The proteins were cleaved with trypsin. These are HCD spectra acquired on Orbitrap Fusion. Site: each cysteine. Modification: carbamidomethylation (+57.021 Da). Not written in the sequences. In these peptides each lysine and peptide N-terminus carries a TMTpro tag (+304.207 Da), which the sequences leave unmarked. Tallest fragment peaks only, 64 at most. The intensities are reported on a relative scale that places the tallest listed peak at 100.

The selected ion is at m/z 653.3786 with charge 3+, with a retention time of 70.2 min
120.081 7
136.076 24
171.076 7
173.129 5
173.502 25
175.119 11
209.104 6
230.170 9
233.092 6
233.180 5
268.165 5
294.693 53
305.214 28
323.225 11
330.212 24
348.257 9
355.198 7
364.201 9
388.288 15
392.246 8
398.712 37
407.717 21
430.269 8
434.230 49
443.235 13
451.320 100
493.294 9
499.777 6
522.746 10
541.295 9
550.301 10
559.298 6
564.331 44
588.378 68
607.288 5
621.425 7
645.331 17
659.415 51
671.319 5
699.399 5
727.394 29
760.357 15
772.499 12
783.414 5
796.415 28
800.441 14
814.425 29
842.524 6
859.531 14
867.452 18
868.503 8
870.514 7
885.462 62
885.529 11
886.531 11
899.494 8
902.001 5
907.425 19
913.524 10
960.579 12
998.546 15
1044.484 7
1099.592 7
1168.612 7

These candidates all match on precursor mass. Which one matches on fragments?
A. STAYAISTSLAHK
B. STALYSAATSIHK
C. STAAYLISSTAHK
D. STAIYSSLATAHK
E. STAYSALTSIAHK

It is E, STAYSALTSIAHK.

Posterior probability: 99%
Assignments: Imm-Y = 136.076; int. AH = 209.104; y2^2 = 294.693; whole tag = 305.214; y3^2 = 330.212; b1 = 392.246; y5^2 = 430.269; y1 = 451.320; b2 = 493.294; b3 = 564.331; y2 = 588.378; y3 = 659.415; a4 = 699.399; b4 = 727.394; y4 = 772.499; b5-H2O = 796.415; b5 = 814.425; y5 = 859.531; b6-H2O = 867.452; b6 = 885.462; y6 = 960.579; b7 = 998.546; b8 = 1099.592; b9-H2O = 1168.612